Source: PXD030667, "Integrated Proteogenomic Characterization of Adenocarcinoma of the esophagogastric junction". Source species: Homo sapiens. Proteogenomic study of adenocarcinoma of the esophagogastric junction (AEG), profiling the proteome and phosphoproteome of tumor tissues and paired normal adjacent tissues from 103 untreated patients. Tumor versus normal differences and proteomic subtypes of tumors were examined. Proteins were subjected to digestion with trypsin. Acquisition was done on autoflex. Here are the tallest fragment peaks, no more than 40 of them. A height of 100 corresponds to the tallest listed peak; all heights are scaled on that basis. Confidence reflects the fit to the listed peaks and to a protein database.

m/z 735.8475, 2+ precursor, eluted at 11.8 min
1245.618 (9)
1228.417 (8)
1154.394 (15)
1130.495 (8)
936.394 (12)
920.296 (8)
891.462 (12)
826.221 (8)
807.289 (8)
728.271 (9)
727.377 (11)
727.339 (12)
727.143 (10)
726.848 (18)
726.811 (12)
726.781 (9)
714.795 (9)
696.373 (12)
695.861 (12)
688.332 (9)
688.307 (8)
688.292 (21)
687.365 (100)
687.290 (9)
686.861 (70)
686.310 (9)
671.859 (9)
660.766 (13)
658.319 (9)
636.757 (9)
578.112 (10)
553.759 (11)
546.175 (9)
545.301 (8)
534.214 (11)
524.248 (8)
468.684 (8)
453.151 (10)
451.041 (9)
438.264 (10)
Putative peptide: RES(ph)KPEEPPPPK
Posterior probability: 0.90
Modified residues: phosphorylation on S3
Monoisotopic mass: 1469.6916 Da
Precursor mass error: -7.6 ppm
Share of listed intensity explained: 43%
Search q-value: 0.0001
Precursor neutral mass: 1469.680 Da
Fragment assignments:
1245.618 (9) unknown
1228.417 (8) unknown
1154.394 (15) unknown
1130.495 (8) b9
936.394 (12) b7
920.296 (8) unknown
891.462 (12) unknown
826.221 (8) unknown
807.289 (8) unknown
728.271 (9) unknown
727.377 (11) unknown
727.339 (12) precursor-NH3^2
727.143 (10) unknown
726.848 (18) precursor-H2O^2
726.811 (12) unknown
726.781 (9) unknown
714.795 (9) unknown
696.373 (12) unknown
695.861 (12) unknown
688.332 (9) unknown
688.307 (8) unknown
688.292 (21) unknown
687.365 (100) precursor-H3PO4^2 isotope
687.290 (9) unknown
686.861 (70) precursor-H3PO4^2
686.310 (9) unknown
671.859 (9) unknown
660.766 (13) unknown
658.319 (9) unknown
636.757 (9) unknown
578.112 (10) unknown
553.759 (11) unknown
546.175 (9) unknown
545.301 (8) unknown
534.214 (11) unknown
524.248 (8) unknown
468.684 (8) unknown
453.151 (10) b3
451.041 (9) unknown
438.264 (10) y4